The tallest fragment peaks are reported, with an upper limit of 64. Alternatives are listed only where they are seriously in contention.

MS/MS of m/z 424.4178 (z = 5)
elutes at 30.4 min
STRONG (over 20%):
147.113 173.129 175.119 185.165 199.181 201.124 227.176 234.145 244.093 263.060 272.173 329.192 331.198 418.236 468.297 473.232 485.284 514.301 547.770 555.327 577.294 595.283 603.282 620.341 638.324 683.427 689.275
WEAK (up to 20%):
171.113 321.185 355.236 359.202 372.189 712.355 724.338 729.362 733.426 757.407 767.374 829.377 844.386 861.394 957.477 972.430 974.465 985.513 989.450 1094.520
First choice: LIQDPETVQHLDRHSDSK (0.90)
Modified residues: none
Elemental formula: C89H144N28O32
Explained intensity: 28%
Residues the ladder does not order: D4-Q9, R13-D16
Identified fragments: y1+ 147.11, y2+ 234.15, y6+ 729.36, y7+ 844.39, y8+ 957.48, y9++ 547.77, b2+ 227.18, b3+ 355.24, y10-NH3++ 603.28, y13-H2O++ 767.37, a2+ 199.18
Probable co-eluting peptide: GGEKTPVSGSLKSPVPR/4 at m/z 424.74, with y1+ 175.12, b3+ 244.09, y2+ 272.17, b4+ 372.19, b5+ 473.23, y5+ 555.33

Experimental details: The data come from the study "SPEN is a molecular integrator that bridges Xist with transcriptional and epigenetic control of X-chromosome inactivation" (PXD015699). The sample is from Mus musculus. Recorded for this sample: material: nuclear extract; extract: GFP-trap immunoprecipitate. Protease used: trypsin. Instrument used: Q Exactive HF-X. Fragmentation used: HCD.